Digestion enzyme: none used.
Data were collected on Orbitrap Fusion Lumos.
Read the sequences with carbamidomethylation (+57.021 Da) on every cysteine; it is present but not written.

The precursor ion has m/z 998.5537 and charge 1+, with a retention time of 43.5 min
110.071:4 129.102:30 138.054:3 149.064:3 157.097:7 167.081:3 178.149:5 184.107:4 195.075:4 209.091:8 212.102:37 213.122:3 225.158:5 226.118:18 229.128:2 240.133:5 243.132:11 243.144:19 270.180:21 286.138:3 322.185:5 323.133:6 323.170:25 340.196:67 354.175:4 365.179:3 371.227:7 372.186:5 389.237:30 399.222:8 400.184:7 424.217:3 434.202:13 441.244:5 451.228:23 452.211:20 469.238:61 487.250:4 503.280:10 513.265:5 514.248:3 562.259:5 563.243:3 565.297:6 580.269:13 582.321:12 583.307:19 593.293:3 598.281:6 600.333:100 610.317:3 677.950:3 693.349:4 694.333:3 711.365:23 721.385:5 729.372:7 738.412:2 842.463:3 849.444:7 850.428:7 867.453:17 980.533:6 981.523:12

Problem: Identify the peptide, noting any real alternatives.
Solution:
1. GVIEPNKEL (0.99)

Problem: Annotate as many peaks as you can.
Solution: 129.102: a2; 157.097: b2; 184.107: int. PN-CO; 212.102: int. PN; 243.132: y2-H2O; 243.144: int. NK; 270.180: b3; 340.196: int. PNK; 354.175: int. NKE-H2O; 371.227: y3-H2O; 372.186: int. NKE; 389.237: y3; 399.222: b4; 469.238: int. EPNK; 503.280: y4; 582.321: y5-H2O; 583.307: y5-NH3; 593.293: b6-NH3; 600.333: y5; 610.317: b6; 711.365: y6-H2O; 721.385: b7-NH3; 729.372: y6; 738.412: b7; 842.463: y7; 849.444: b8-H2O; 850.428: b8-NH3; 867.453: b8; 980.533: precursor-H2O; 981.523: precursor-NH3

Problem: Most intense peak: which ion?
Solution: At m/z 600.333: y5, corresponding to the last 5 residues (PNKEL), charge 1+.

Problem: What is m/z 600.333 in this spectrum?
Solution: m/z 600.333 is y5: the last 5 residues (PNKEL), charge 1+.

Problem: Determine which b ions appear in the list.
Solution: b2, b3, b4, b6, b7 and b8.

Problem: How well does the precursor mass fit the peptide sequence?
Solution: Since the calculated m/z is 998.5517, the error works out to +2.0 ppm.